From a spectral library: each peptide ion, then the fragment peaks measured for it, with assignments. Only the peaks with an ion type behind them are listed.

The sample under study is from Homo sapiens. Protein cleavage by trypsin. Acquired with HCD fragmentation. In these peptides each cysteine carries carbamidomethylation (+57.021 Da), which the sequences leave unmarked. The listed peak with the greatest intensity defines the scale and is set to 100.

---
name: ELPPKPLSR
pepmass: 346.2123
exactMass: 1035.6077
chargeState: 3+
mz: [175.120, 195.114, 215.141, 225.126, 226.156, 236.649, 243.135, 262.153, 265.503, 292.184, 300.697, 323.210, 349.224, 375.238, 388.745, 397.751, 454.281, 455.263, 472.291, 600.388, 697.440]
rel_int: [4, 2, 48, 6, 29, 7, 4, 9, 55, 3, 8, 9, 41, 6, 1, 97, 3, 5, 100, 12, 43]
ann: ["y1", "int PP", "a2", "b2-H2O", "int PK", "y4++", "b2", "y2", "y7+++", "y5-NH3++", "y5++", "int PPK", "y6++", "y3", "y7-H2O++", "y7++", "y4-H2O", "y4-NH3", "y4", "y5", "y6"]
Confidence: 0.99

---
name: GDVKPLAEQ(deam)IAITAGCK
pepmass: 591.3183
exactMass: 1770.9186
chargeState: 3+
mz: [102.056, 129.067, 129.103, 130.087, 133.044, 147.114, 157.135, 173.057, 173.093, 183.151, 185.130, 187.145, 197.130, 201.088, 211.146, 215.141, 241.083, 259.095, 282.182, 289.098, 307.145, 364.167, 410.279, 411.227, 435.204, 470.249, 536.253, 540.266, 610.362, 649.338, 681.399, 720.375, 810.442, 833.461, 921.474, 939.483, 1123.603]
rel_int: [49, 9, 79, 16, 21, 32, 34, 9, 9, 13, 21, 8, 12, 9, 10, 17, 8, 12, 12, 7, 25, 52, 7, 11, 54, 13, 100, 16, 12, 83, 25, 84, 27, 14, 8, 87, 9]
ann: ["imm E", "int AG", "y1-H2O", "y1-NH3", "imm C(cam)", "y1", "int LA-CO", "b2", "int TA", "int PL-CO", "int LA", "int IT-CO", "int IT-H2O", "int AE", "int PL", "int IT", "int EQ(deam)-H2O", "int EQ(deam)", "int PLA", "int AGC", "y2", "y3", "int KPLA", "int PLAE", "y4", "b9++", "y5", "int PLAEQ(deam)", "b6", "y6", "b7", "y7", "b8", "y8", "b9-H2O", "b9", "b11"]
Confidence: 0.99